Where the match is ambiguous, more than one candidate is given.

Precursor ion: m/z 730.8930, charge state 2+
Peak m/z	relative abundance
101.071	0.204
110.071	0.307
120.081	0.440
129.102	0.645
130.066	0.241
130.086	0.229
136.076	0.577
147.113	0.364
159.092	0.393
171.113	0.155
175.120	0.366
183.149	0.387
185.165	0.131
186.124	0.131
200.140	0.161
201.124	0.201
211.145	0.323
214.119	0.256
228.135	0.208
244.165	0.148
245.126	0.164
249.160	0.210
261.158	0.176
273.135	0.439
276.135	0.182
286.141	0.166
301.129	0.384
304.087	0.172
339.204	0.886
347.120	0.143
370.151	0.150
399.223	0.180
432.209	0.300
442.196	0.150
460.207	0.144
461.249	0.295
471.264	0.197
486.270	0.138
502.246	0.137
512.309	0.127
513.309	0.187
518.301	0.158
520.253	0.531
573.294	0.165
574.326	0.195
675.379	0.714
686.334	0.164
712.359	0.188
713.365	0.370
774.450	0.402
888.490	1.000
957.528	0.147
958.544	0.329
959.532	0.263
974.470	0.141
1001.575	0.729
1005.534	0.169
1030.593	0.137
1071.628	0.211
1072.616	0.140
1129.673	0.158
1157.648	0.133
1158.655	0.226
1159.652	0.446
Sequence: SSDGLLNVTITANR 0.90
Modified residues: none; Elemental formula: C60H105N19O23; Cleavages seen: 8 of 13; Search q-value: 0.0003; Precursor neutral mass: 1459.771 Da; Residues the ladder does not order: S1-G4, T11-N13
Annotated peaks: 888.490: y8; 1001.575: y9; 675.379: y6; 774.450: y7; 175.120: y1; 432.209: a5; 461.249: y4; 574.326: y5; 399.223: int DGLL; 286.141: int DGL; 573.294: b6; 442.196: b5-H2O; 460.207: b5; 347.120: b4

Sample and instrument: The sample under study is from Maribacter sp. MAR_2009_72. Cells pelleted, bead-beating lysis, short SDS-PAGE run, in-gel trypsin digestion, C18 desalting; EASY-nLC 1200 with self-packed C18 column, 85 min gradient, Q Exactive HF data-dependent top 15 acquisition, label-free quantification. Recorded for this sample: strain: MAR_2009_72 (DSM 29384); material: cells; medium: HaHa_100V with 0.3 g/L casamino acids; treatment: galactose; dose: 2 g/L; time: harvest at OD600 0.25. Proteins were subjected to digestion with trypsin. These are HCD spectra acquired on Q Exactive HF.